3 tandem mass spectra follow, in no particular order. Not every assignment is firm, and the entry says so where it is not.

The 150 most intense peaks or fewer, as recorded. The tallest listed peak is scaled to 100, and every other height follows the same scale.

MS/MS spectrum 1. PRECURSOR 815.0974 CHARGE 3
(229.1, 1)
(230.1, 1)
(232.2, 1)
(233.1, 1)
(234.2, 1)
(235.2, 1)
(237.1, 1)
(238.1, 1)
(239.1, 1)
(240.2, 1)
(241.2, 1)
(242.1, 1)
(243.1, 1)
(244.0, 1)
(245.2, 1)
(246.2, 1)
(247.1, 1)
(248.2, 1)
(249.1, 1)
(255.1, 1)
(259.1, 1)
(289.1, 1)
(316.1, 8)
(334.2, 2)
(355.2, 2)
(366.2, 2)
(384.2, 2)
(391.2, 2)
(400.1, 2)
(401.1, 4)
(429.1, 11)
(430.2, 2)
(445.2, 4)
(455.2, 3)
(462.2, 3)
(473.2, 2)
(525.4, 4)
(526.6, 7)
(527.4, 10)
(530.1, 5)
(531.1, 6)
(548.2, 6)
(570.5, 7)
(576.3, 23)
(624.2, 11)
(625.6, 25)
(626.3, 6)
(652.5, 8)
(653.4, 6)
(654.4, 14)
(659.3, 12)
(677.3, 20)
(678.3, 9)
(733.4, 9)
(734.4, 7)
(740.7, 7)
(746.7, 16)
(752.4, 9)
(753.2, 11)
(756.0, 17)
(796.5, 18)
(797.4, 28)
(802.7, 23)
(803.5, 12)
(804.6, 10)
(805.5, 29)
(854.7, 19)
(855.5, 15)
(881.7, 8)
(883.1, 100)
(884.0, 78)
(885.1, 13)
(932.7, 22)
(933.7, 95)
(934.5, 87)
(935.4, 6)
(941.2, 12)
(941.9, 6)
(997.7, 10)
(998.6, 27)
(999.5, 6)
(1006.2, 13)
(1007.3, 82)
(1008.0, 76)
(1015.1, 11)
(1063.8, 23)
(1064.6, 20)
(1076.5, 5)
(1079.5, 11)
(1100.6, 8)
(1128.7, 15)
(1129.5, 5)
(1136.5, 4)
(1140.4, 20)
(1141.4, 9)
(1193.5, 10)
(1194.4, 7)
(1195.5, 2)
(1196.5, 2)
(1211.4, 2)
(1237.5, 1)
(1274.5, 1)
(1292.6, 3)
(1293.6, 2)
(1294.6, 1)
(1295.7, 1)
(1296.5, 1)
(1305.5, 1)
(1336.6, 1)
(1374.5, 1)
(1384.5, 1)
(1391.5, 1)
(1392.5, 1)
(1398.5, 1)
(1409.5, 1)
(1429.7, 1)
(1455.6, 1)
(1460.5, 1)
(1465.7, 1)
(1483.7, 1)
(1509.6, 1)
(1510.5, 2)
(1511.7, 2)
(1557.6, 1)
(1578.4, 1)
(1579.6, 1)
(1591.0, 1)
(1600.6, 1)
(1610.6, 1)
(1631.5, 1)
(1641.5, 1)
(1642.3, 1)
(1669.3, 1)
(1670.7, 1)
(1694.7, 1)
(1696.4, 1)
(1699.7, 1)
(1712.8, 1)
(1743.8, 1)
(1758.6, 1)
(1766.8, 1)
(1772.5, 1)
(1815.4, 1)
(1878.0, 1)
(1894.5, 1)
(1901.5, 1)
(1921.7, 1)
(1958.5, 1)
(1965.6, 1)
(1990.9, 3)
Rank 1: GEELFTGVVPILVELDGDVNGHK(+6)
Conf.: fairly high
Chemical formula: C103[13C]6H173N27O36 | Measured neutral mass: 2442.270 Da
Peaks accounted for: 316.1 is b3; 401.1 is a4; 429.1 is b4; 430.2 is b4 isotope; 548.2 is a5; 576.3 is b5; 659.3 is b6-H2O; 677.3 is b6; 678.3 is b6 isotope; 733.4 is b14-H2O(2+); 753.2 is y21(3+); 932.7 is b9; 933.7 is b18-H2O(2+); 1008.0 is y19(2+); 1193.5 is y22(2+)

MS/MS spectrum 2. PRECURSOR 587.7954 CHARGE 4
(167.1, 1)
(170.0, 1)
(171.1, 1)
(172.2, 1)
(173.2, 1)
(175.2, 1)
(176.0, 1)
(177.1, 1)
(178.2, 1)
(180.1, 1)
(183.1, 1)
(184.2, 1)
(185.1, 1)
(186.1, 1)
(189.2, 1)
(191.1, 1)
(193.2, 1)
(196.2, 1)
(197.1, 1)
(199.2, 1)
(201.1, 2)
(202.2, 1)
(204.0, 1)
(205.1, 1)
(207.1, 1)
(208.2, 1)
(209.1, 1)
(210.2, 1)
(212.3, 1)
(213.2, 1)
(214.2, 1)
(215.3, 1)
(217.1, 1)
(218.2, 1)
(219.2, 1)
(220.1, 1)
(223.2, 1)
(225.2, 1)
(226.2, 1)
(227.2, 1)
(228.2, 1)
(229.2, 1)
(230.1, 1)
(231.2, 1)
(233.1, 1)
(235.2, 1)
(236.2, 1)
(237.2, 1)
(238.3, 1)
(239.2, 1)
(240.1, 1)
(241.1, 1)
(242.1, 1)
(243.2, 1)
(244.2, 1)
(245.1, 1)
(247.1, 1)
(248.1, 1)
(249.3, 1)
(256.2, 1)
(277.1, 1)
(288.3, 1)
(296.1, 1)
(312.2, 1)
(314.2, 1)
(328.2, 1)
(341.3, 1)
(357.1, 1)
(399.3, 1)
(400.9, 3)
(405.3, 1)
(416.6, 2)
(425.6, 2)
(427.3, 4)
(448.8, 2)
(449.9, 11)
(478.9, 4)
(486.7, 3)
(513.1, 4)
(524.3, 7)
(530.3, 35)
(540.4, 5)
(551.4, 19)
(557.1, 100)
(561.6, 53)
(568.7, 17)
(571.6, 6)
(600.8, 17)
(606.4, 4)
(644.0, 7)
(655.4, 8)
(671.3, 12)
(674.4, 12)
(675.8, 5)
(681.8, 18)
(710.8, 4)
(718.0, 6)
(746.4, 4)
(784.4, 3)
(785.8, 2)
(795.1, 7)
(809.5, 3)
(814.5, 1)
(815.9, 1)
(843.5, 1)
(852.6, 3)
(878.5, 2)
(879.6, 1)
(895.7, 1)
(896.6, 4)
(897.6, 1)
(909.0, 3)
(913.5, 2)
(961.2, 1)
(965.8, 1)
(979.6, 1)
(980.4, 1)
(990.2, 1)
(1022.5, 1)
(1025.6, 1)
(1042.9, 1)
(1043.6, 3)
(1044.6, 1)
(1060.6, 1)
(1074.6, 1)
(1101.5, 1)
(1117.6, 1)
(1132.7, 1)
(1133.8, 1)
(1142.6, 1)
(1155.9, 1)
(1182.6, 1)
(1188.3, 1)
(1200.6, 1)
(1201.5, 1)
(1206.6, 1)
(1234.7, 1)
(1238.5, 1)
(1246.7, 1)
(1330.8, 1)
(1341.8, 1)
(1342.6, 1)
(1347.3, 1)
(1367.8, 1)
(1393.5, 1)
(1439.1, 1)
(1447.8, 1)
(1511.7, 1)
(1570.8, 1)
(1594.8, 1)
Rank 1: ISLLLDPGSFVESDMFVEH(cam)R
Conf.: very low
Other contenders: ISLLLDPGSFVESDMFVE(cam)HR, very low
These differ only in where the modification sits.
Measured neutral mass: 2347.152 Da
Peaks accounted for, taking the likeliest candidate: 427.3 is b4; 448.8 is b9(2+); 540.4 is b5; 655.4 is b6; 671.3 is b13-H2O(2+) or b13-NH3(2+); 718.0 is y11-H2O(2+); 809.5 is b8; 896.6 is b9; 897.6 is b9 isotope; 1043.6 is b10; 1044.6 is b10 isotope

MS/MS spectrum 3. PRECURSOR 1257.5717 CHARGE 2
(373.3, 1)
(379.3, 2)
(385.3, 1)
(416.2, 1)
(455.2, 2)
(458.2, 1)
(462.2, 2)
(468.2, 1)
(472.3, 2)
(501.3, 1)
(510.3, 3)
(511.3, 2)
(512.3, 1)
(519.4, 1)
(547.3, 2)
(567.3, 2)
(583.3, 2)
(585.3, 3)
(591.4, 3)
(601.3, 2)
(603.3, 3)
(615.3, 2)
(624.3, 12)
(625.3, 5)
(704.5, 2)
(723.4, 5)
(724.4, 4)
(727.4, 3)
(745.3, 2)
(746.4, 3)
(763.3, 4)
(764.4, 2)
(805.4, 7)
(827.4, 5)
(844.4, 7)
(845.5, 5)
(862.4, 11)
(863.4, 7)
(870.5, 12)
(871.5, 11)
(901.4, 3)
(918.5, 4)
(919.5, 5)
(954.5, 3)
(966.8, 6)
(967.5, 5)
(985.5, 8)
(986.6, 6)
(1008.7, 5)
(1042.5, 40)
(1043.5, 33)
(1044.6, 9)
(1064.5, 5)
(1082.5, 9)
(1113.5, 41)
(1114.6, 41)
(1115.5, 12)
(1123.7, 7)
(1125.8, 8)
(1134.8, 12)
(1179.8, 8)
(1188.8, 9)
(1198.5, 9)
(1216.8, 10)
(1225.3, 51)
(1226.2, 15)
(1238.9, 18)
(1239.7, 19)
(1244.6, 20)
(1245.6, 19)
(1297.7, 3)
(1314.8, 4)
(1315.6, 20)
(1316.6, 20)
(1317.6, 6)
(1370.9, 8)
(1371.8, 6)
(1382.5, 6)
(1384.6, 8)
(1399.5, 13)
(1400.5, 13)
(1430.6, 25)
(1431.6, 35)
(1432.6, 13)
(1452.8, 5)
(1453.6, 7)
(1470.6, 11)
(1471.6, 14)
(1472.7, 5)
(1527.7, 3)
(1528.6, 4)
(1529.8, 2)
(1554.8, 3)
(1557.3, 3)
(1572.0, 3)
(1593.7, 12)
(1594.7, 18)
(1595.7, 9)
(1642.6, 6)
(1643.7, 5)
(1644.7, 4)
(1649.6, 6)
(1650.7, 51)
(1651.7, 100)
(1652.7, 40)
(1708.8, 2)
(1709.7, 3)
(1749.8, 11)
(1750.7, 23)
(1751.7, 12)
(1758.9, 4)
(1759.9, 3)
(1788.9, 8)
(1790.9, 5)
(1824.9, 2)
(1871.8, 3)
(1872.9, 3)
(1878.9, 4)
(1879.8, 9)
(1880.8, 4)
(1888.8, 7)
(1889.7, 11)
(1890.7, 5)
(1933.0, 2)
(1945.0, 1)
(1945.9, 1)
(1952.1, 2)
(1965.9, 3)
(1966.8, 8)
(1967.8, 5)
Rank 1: IMQSSSEVGYDAMAGDFVNMVEK(+6)
Conf.: high
Chemical formula: C100[13C]6H166N26O38S3 | Measured neutral mass: 2513.129 Da
Peaks accounted for: 745.3 is b7-H2O; 746.4 is b7-NH3; 763.3 is b7; 764.4 is b7 isotope; 844.4 is b8-H2O; 862.4 is b8; 863.4 is b8 isotope; 901.4 is b9-H2O; 919.5 is b9; 1064.5 is b10-H2O; 1082.5 is b10; 1382.5 is b13-NH3; 1399.5 is b13; 1400.5 is b13 isotope; 1453.6 is b14-NH3; 1470.6 is b14; 1527.7 is b15; 1642.6 is b16; 1643.7 is b16 isotope; 1652.7 is y15; 1871.8 is b18-NH3; 1872.9 is b18-NH3 isotope; 1888.8 is b18

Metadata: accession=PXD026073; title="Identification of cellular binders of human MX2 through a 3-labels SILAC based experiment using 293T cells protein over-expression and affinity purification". Derived from Homo sapiens. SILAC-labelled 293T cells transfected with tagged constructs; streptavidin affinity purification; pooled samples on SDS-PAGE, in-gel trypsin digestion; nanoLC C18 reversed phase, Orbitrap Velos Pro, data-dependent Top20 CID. Digestion of the proteins employed trypsin. Mass spectrometer: LTQ Orbitrap Velos. The fragment scans are low resolution (about ±0.5 m/z).